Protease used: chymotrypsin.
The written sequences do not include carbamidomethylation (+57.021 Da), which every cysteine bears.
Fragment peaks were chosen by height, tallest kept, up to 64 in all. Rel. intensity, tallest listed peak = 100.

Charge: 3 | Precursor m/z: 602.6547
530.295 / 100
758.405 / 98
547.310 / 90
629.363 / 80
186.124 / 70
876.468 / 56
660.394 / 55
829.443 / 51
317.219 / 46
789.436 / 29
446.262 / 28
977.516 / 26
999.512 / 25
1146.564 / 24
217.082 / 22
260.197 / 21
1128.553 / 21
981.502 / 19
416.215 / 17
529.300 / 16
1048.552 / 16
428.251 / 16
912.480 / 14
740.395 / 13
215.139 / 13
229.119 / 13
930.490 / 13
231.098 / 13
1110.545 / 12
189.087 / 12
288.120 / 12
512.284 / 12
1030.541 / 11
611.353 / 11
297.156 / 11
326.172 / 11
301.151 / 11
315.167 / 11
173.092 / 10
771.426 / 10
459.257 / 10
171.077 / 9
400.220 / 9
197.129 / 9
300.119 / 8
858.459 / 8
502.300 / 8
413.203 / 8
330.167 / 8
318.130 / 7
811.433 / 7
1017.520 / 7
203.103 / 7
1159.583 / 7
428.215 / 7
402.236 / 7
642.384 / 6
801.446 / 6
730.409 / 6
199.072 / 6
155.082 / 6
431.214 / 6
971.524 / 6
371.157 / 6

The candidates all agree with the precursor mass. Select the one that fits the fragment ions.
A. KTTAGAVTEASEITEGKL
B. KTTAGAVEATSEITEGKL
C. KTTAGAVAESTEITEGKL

Candidate B: KTTAGAVEATSEITEGKL. Per candidate, the matched b and y ions number 15 for A, 18 for B and 14 for C.

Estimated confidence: almost certain
Fragment assignments: y2 (260.197); y3 (317.219); y4 (446.262); y5 (547.310); y6 (660.394); y7 (789.436); y8 (876.468); y9 (977.516); y10 (1048.552); b4 (402.236); b5 (459.257); b6 (530.295); b7 (629.363); b8 (758.405); b9 (829.443); b10 (930.490); b11 (1017.520); b12 (1146.564); y4-18 (428.251); y5-18 (529.300); y6-18 (642.384); y7-18 (771.426); y8-18 (858.459); y10-18 (1030.541); y11-18 (1159.583); b6-18 (512.284); b7-18 (611.353); b8-18 (740.395); b9-18 (811.433); b10-18 (912.480); b11-18 (999.512); b12-18 (1128.553); a6 (502.300); a8 (730.409); a9 (801.446); internal TA-18 (155.082); internal TS-18 (171.077); internal TA (173.092); internal GK (186.124); internal TS (189.087); internal IT-18 (197.129); internal SE-18 (199.072); internal TT (203.103); internal IT (215.139); internal SE (217.082); internal VE (229.119); internal TE (231.098); internal TEG (288.120); internal EGK-18 (297.156); internal TSE-18 (300.119); internal TAGA (301.151); internal EGK (315.167); internal TSE (318.130); internal SEI (330.167); internal TEGK (416.215); internal TSEI (431.214)